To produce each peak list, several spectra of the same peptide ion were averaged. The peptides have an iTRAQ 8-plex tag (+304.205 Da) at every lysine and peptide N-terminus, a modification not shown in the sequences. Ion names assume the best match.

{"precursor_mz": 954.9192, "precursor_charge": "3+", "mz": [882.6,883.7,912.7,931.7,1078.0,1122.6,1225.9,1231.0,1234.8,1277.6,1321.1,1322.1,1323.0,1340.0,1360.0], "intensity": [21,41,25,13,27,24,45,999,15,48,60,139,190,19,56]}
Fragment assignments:
y2: 883.7
b6: 912.7
y5: 1225.9
y6-H2O: 1321.1
y6-NH3: 1322.1
Proposed peptides:
#1 VPTPNVSVVDLVINVEKK 60%
#2 anything else 40%

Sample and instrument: The origin of the sample is Arabidopsis thaliana. Fragmentation: CID. The fragment scans are low resolution (about ±0.5 m/z).